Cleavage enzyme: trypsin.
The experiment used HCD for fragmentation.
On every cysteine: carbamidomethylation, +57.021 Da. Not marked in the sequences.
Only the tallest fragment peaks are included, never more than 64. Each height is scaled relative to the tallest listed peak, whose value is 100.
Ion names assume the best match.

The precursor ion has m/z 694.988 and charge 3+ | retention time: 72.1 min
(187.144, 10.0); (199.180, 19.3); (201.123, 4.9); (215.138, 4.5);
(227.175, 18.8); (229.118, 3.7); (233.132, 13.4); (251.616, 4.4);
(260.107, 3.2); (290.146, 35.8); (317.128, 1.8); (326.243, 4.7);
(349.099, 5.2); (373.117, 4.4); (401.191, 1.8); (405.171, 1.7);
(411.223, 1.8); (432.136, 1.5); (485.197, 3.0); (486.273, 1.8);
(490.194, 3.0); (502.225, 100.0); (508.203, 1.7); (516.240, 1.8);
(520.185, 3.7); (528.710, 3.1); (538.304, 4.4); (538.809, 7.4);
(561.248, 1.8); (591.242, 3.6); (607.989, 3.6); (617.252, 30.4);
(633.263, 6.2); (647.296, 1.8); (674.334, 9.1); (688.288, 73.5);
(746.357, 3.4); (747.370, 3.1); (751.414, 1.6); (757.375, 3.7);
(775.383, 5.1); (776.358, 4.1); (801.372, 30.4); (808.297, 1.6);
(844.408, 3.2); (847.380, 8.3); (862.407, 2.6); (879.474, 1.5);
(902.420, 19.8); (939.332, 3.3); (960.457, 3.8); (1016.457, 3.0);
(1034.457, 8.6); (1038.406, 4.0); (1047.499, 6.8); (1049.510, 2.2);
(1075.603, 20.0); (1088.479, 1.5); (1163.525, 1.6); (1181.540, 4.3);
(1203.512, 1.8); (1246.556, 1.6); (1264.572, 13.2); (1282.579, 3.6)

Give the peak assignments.
- 502.225: y_4
- 688.288: y_6
- 290.146: y_2
- 801.372: y_7
- 617.252: y_5
- 902.420: y_8
- 199.180: a_2
- 227.175: b_2
- 1264.572: b_12-H2O
- 187.144: int. TI-CO
- 674.334: b_6
- 1034.457: b_10
- 349.099: int. CGM
- 775.383: b_7
- 326.243: b_3
- 215.138: int. TI
- 251.616: y_4++
- 1181.540: b_11
- 757.375: b_7-H2O
- 1282.579: b_12
- 844.408: b_8-H2O
- 260.107: int. VC
- 1016.457: b_10-H2O
- 485.197: y_4-NH3
- 862.407: b_8
- 486.273: b_4
- 317.128: int. VCG
- 401.191: y_7++
- 516.240: y_9-H2O++
- 405.171: y_3
- 1163.525: b_11-H2O

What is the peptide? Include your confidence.
LIVCGMTSN[+0.9840]GFTIADPDDR [confident]

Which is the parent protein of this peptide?
RNA-binding protein RO60 (RO60, P10155), residues 496 to 514.